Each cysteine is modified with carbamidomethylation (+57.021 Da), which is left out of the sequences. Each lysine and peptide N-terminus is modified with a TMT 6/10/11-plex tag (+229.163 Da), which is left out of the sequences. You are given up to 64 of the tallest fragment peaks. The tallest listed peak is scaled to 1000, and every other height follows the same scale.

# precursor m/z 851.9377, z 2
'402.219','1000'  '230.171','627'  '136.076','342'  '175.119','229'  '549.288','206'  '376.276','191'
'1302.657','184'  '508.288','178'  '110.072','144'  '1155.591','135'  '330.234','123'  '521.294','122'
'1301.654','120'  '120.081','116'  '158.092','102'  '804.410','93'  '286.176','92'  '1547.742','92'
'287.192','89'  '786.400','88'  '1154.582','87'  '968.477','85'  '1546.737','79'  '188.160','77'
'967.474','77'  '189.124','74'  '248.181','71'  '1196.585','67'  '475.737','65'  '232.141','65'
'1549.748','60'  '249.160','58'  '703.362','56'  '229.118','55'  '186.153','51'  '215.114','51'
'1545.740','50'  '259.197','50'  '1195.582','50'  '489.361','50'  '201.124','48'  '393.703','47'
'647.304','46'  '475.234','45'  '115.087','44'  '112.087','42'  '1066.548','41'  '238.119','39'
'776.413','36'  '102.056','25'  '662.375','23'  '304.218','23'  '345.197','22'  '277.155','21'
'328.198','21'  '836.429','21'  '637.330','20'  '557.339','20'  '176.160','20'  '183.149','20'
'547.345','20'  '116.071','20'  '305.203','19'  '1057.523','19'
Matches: {"GDFPGTYVEYIGR": "high"}
Mods: only the fixed ones
Precursor mass error: +2.5 ppm
Intensity explained: 72%
Backbone bonds with an ion: 11 of 12
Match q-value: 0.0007
Observed mass: 1701.861 Da
Stretches of unproven order: Y10-I11
Ion assignments:
'402.219','1000'(b2)  '230.171','627'(tag ion)  '136.076','342'(immonium Y)  '175.119','229'(y1)  '549.288','206'(b3)  '376.276','191'(n/a)
'1302.657','184'(y11 M+1)  '508.288','178'(y4)  '110.072','144'(n/a)  '1155.591','135'(n/a)  '330.234','123'(n/a)  '521.294','122'(a3)
'1301.654','120'(y11)  '120.081','116'(immonium F)  '158.092','102'(y1-17)  '804.410','93'(b6)  '286.176','92'(n/a)  '1547.742','92'(n/a)
'287.192','89'(b1)  '786.400','88'(b6-18)  '1154.582','87'(y10)  '968.477','85'(b7 M+1)  '1546.737','79'(n/a)  '188.160','77'(n/a)
'967.474','77'(b7)  '189.124','74'(n/a)  '248.181','71'(n/a)  '1196.585','67'(b9 M+1)  '475.737','65'(n/a)  '232.141','65'(y2)
'1549.748','60'(n/a)  '249.160','58'(int. YI-28)  '703.362','56'(b5)  '229.118','55'(int. VE)  '186.153','51'(n/a)  '215.114','51'(y2-17)
'1545.740','50'(n/a)  '259.197','50'(a1)  '1195.582','50'(b9)  '489.361','50'(n/a)  '201.124','48'(int. VE-28)  '393.703','47'(n/a)
'647.304','46'(int. PGTYVE)  '475.234','45'(n/a)  '115.087','44'(n/a)  '112.087','42'(immonium R-17)  '1066.548','41'(b8)  '238.119','39'(n/a)
'776.413','36'(a6)  '102.056','25'(immonium E)  '662.375','23'(n/a)  '304.218','23'(n/a)  '345.197','22'(n/a)  '277.155','21'(int. YI)
'328.198','21'(y3-17)  '836.429','21'(n/a)  '637.330','20'(y5)  '557.339','20'(n/a)  '176.160','20'(n/a)  '183.149','20'(n/a)
'547.345','20'(n/a)  '116.071','20'(n/a)  '305.203','19'(n/a)  '1057.523','19'(y9)

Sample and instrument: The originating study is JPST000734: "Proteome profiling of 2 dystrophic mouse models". Sample source (organism): Mus musculus. Proteome profiling of tibialis anterior muscle from wild-type C57BL/6 mice and two dystrophin-deficient Duchenne muscular dystrophy models (mdx and mdx52) at three ages, with three mice per group. Each age was analysed as one TMT10 set containing all three genotypes, then fractionated by peptide isoelectric focusing. Recorded for this sample: strain: C57BL/6 background; material: tibialis anterior muscle; health: mixed: healthy and Duchenne muscular dystrophy models; time: 80 weeks of age; multiplexed genotypes: wild type, mdx, mdx52 (3 mice each); fraction: IEF fraction 31. The proteins underwent trypsin digestion. MS/MS on Q Exactive, fragmentation by HCD.